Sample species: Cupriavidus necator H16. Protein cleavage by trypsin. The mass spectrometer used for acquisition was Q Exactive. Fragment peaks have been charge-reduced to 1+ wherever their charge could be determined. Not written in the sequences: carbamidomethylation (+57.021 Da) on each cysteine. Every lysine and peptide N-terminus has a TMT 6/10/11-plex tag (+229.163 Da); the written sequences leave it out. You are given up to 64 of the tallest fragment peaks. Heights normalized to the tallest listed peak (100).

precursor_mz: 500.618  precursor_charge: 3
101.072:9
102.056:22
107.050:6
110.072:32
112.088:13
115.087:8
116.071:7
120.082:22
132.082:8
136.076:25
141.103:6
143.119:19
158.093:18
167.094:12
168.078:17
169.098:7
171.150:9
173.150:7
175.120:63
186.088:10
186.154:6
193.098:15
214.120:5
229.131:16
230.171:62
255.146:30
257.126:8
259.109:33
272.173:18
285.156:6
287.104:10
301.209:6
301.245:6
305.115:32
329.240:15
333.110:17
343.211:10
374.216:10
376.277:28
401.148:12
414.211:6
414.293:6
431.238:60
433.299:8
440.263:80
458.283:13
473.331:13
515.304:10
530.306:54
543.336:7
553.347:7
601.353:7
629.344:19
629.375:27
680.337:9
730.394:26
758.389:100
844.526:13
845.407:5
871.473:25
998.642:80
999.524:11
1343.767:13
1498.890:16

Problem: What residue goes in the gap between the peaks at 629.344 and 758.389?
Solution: The gap comes to 129.045. The residue that fits is glutamate (E), residue mass 129.043.

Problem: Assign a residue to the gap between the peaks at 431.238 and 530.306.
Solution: gap=99.068; residue=valine (V); residue mass=99.068

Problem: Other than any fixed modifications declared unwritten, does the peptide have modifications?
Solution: Modifications to report: none.

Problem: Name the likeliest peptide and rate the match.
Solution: VEGNEIVVGGAAR
Chance of being right: 99%

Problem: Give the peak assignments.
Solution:
imm E	102.056
imm R-NH3	112.088
y1-NH3	158.093
y1	175.120
internal GGA	186.088
internal VGG	214.120
y2-NH3	229.131
cleaved tag	230.171
internal GGAA	257.126
internal VGGA	285.156
a1	301.245
b1	329.240
y4	374.216
y5-NH3	414.211
y5	431.238
b2	458.283
b3	515.304
y6	530.306
a4	601.353
b4	629.344
y7	629.375
a5	730.394
b5	758.389
b6	871.473

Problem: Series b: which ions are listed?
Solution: b1, b2, b3, b4, b5 and b6.

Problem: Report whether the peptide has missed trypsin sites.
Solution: There are none.